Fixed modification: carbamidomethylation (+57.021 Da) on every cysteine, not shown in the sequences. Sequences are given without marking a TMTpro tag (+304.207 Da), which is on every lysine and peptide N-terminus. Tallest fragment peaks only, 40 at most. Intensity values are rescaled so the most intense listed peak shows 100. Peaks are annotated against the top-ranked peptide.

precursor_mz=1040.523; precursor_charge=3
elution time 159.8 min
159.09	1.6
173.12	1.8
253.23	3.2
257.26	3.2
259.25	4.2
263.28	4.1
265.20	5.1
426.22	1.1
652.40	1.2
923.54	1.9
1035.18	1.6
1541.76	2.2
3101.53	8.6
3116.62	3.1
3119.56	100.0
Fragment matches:
426.22  y3
652.40  y5
923.54  y8
1541.76  y14
3119.56  p
Candidates, best first: {"VLWLGDCDVTDNGCSSLATVLLHNR": "low, 60%", "other": "low, 40%"}

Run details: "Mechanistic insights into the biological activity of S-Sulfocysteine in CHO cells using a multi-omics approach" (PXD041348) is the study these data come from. Sample source (organism): Cricetulus griseus. Experimental condition: run type: fraction series; strain: CHO-K1 GS; material: cells; extract: tryptic peptides, high pH reversed-phase fraction; fraction: fraction 4. Protease: trypsin. The mass spectrometer was timsTOF Pro.